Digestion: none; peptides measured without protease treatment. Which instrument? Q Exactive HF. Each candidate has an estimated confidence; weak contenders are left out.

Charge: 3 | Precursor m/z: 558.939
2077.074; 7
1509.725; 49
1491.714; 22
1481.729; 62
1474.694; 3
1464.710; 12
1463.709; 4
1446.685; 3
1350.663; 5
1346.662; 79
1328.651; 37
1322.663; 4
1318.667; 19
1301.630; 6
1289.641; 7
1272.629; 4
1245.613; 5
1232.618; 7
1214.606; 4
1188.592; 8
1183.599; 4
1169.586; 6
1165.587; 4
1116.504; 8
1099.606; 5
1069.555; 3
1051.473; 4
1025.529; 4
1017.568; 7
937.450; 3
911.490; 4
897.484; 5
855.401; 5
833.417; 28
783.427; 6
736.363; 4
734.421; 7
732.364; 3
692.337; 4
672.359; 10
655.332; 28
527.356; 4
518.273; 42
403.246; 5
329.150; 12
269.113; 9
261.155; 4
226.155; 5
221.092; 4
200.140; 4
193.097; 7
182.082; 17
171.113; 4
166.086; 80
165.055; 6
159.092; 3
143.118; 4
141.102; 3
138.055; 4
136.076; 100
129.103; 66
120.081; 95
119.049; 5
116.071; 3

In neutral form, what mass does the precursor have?
The neutral mass is 1673.795 Da, from (m/z − 1.00728) × 3.

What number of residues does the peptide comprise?
Residues: 14.

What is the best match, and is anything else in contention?
RVFDHKQGTYGGYF
Assignment confidence: 99%

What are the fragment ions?
y1 (166.09); y2 (329.15); b3 (403.25); b4 (518.27); b5 (655.33); b6 (783.43); b7 (911.49); b9 (1069.56); b10 (1232.62); b11 (1289.64); b12 (1346.66); b13 (1509.73); b2-NH3++ (120.08); b10-H2O (1214.61); b12-H2O (1328.65); b13-H2O (1491.71); a12 (1318.67); a13 (1481.73); internal YG-CO (193.10); internal YG (221.09); Y immonium (136.08)

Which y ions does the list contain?
y1 and y2.

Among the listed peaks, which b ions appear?
b3, b4, b5, b6, b7, b9, b10, b11, b12 and b13.

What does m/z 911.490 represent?
Ion: b7. m/z: 911.490. Corresponds to the first 7 residues (RVFDHKQ), charge 1+.

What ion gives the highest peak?
That's Y immonium at m/z 136.076, in other words the immonium ion of tyrosine.